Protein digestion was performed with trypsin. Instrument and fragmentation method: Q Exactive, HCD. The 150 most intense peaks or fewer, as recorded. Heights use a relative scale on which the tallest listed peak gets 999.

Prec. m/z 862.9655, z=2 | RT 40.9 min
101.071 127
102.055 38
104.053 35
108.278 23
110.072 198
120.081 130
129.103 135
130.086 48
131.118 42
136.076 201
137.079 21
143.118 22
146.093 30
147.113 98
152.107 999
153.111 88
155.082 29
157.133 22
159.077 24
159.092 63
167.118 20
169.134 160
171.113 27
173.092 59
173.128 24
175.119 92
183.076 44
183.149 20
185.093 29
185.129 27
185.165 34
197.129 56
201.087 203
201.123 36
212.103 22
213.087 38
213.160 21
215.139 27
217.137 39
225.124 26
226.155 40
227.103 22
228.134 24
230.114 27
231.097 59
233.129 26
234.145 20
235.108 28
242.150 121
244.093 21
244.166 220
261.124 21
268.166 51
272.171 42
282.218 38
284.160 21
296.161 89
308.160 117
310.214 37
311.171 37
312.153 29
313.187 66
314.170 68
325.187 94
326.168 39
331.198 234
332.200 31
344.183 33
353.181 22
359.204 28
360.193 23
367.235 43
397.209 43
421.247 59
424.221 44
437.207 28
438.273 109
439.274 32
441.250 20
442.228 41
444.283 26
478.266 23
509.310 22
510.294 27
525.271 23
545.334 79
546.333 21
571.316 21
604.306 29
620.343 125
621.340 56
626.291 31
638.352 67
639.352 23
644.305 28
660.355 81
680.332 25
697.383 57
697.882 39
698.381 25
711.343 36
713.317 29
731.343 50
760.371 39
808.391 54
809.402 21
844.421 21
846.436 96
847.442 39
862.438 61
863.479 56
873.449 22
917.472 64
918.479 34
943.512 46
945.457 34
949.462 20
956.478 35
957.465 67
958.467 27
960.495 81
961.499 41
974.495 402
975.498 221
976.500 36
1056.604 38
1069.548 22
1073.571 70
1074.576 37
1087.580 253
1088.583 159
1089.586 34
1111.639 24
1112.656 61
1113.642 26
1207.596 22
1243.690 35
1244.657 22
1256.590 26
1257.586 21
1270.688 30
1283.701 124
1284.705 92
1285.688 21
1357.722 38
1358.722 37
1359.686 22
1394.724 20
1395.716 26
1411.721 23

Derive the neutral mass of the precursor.
Result 1723.916 Da; calc: (m/z − 1.00728) × 2.

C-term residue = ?
Residue: lysine (K).

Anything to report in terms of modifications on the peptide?
Yes, list crotonylation on K5.

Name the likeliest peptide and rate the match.
EALQK[Crotonyl]LGAWDTLSPK (confidence 0.99)

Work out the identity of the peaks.
101.071 = immonium Q, 102.055 = a1, 129.103 = y1-H2O, 130.086 = y1-NH3, 147.113 = y1, 159.092 = immonium W, 173.092 = a2, 183.076 = b2-H2O, 201.087 = b2, 226.155 = y2-H2O, 242.150 = internal LGA, 244.166 = y2, 296.161 = b3-H2O, 313.187 = y3-H2O, 314.170 = b3, 331.198 = y3, 332.200 = y3 isotope, 367.235 = internal K[Crotonyl]LG, 424.221 = b4-H2O, 438.273 = internal LQK[Crotonyl], 439.274 = internal LQK[Crotonyl] isotope, 442.228 = b4, 444.283 = y4, 509.310 = internal ALQK[Crotonyl], 545.334 = y5, 546.333 = y5 isotope, 620.343 = b5-H2O, 621.340 = b5-H2O isotope, 638.352 = b5, 639.352 = b5 isotope, 660.355 = y6, 697.383 = y12-H2O^2+, 697.882 = y12-H2O^2+ isotope, 698.381 = y12-H2O^2+ 2nd isotope, 846.436 = y7, 847.442 = y7 isotope, 917.472 = y8, 918.479 = y8 isotope, 956.478 = y9-H2O, 957.465 = y9-NH3, 958.467 = y9-NH3 isotope, 974.495 = y9, 975.498 = y9 isotope, 976.500 = y9 2nd isotope, 1087.580 = y10, 1088.583 = y10 isotope, 1089.586 = y10 2nd isotope, 1283.701 = y11, 1284.705 = y11 isotope, 1394.724 = b12, 1395.716 = b12 isotope

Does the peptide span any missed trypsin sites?
No missed cleavages.

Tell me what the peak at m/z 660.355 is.
m/z 660.355 is identified as y6, representing the last 6 residues (DTLSPK), charge 1+.

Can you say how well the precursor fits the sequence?
+1.1 ppm, based on a calculated m/z of 862.9645.

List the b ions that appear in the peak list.
b2, b3, b4, b5 and b12.